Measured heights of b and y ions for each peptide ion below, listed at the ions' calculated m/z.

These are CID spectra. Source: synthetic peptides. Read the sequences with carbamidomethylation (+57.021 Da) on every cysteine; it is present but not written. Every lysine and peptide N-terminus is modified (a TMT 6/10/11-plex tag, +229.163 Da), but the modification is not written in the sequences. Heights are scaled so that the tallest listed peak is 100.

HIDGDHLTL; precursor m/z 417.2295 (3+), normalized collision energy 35
132.102	6	y1
233.150	27	y2
240.660	4	b2(2+)
298.174	22	b3(2+)
326.684	16	b4(2+)
328.174	4	y6(2+)
346.234	6	y3
367.229	100	b1
384.198	6	b5(2+)
385.688	6	y7(2+)
442.230	6	y8(2+)
452.727	80	b6(2+)
509.269	37	b7(2+)
559.793	24	b8(2+)
595.340	2	b3
655.341	4	y6
767.389	2	b5
770.368	6	y7

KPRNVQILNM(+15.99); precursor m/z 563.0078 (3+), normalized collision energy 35
166.053	4	y1
280.096	13	y2
294.218	3	b1(2+)
393.180	4	y3
477.816	1	b4(2+)
502.271	3	y8(2+)
506.264	8	y4
527.350	4	b5(2+)
550.798	6	y9(2+)
591.380	20	b6(2+)
634.323	10	y5
647.922	46	b7(2+)
704.464	100	b8(2+)
761.485	84	b9(2+)

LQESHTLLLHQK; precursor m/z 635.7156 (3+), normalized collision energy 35
321.200	27	y3(2+)
343.254	3	b1
376.276	51	y1
377.742	15	y4(2+)
412.727	9	b5(2+)
434.284	5	y5(2+)
463.251	33	b6(2+)
471.313	4	b2
490.826	10	y6(2+)
504.334	71	y2
519.793	41	b7(2+)
541.350	6	y7(2+)
576.335	100	b8(2+)
600.355	21	b3
609.880	8	y8(2+)
641.393	37	y3
653.396	7	y9(2+)
687.387	21	b4
701.406	22	b10(2+)
717.917	3	y10(2+)
754.477	33	y4
765.435	30	b11(2+)
781.946	4	y11(2+)
824.446	7	b5
867.561	20	y5
925.494	4	b6
980.645	4	y6
1038.578	5	b7
1081.693	2	y7
1151.662	9	b8
1264.746	14	b9

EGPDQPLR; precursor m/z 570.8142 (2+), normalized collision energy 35
175.119	4	y1
359.213	10	b1
385.256	5	y3
416.234	5	b2
513.314	62	y4
628.341	100	y5
725.394	3	y6
756.373	20	b5
782.416	13	y7
853.425	1	b6
966.509	9	b7

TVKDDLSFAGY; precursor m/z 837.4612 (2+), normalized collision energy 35
331.218	9	b1
430.286	5	b2
457.208	2	y4
509.303	81	b5(2+)
544.240	3	y5
565.845	24	b6(2+)
609.361	42	b7(2+)
622.822	2	y9(2+)
657.324	19	y6
672.356	1	y10(2+)
682.895	46	b8(2+)
718.414	72	b9(2+)
746.924	100	b10(2+)
772.351	2	y7
787.544	8	b3
902.571	13	b4
1017.598	18	b5
1130.682	6	b6
1217.714	5	b7
1244.636	3	y9
1343.704	3	y10
1364.783	1	b8

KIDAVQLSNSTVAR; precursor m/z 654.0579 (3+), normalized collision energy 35
446.272	11	y4
557.355	11	b6(2+)
587.428	11	b1
613.897	68	b7(2+)
630.831	5	y12(2+)
647.347	16	y6
657.413	21	b8(2+)
714.435	16	b9(2+)
734.379	100	y7
757.951	16	b10(2+)
808.475	16	b11(2+)
815.539	11	b3
847.463	74	y8
858.009	11	b12(2+)
886.576	11	b4
893.527	26	b13(2+)
975.522	53	y9
985.645	21	b5
1074.590	16	y10
1113.703	5	b6
1145.627	89	y11
1260.654	5	y12

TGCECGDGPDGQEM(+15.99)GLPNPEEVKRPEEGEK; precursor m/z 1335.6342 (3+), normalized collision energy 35
562.340	4	y3
677.313	3	b4
691.382	3	y4
765.456	4	y9(2+)
829.978	3	y10(2+)
837.343	2	b5
894.365	2	b6
917.478	5	y6
943.025	10	y12(2+)
1000.047	2	y13(2+)
1009.392	84	b7
1048.573	23	y14(2+)
1066.413	4	b8
1073.579	3	y7
1105.115	4	y15(2+)
1133.626	7	y16(2+)
1163.466	2	b9
1207.144	7	y17(2+)
1271.665	19	y18(2+)
1278.493	52	b10
1364.205	43	y20(2+)
1421.718	8	y21(2+)
1463.573	2	b12
1466.662	42	b23(2+)
1470.245	5	y22(2+)
1498.755	100	y23(2+)
1529.905	3	y9
1544.712	2	b24(2+)
1556.269	1	y24(2+)
1584.780	2	y25(2+)
1592.615	5	b13
1657.760	6	b26(2+)
1658.948	3	y10
1722.281	4	b27(2+)
1739.651	1	b14
1815.313	2	b29(2+)
1885.043	5	y12
1909.756	4	b16

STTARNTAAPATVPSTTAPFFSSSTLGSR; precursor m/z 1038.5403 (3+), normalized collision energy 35
319.172	1	y3
397.704	1	y8(2+)
430.743	1	b6(2+)
432.257	1	y4
471.238	1	y9(2+)
481.267	3	b7(2+)
516.785	4	b8(2+)
519.298	1	b3
544.772	3	y10(2+)
552.304	8	b9(2+)
590.335	10	b4
593.299	10	y11(2+)
600.830	3	b10(2+)
620.336	4	y6
628.817	1	y12(2+)
636.349	18	b11(2+)
679.341	6	y13(2+)
686.873	70	b12(2+)
707.368	8	y7
729.865	7	y14(2+)
736.407	100	b13(2+)
746.436	3	b5
773.381	1	y15(2+)
784.933	4	b14(2+)
794.400	11	y8
821.907	38	y16(2+)
828.449	11	b15(2+)
860.479	10	b6
871.441	4	y17(2+)
878.973	13	b16(2+)
921.965	8	y18(2+)
929.497	18	b17(2+)
941.469	14	y9
957.484	10	y19(2+)
961.526	13	b7
965.016	28	b18(2+)
1006.010	94	y20(2+)
1013.542	13	b19(2+)
1077.047	3	y22(2+)
1087.076	13	b20(2+)
1088.537	7	y10
1103.601	20	b9
1127.571	4	y23(2+)
1160.610	8	b21(2+)
1184.593	7	y24(2+)
1185.590	93	y11
1204.126	3	b22(2+)
1247.642	7	b23(2+)
1256.627	20	y12
1262.643	4	y25(2+)
1271.691	7	b11
1291.158	4	b24(2+)
1298.162	4	y26(2+)
1341.682	7	b25(2+)
1348.686	6	y27(2+)
1357.675	21	y13
1372.738	7	b12
1398.224	6	b26(2+)
1399.209	10	y28(2+)
1458.722	8	y14
1470.251	11	b28(2+)
1471.807	62	b13
1545.754	10	y15
1642.807	99	y16
1741.875	4	y17
1756.939	1	b16
1842.923	3	y18
1929.024	4	b18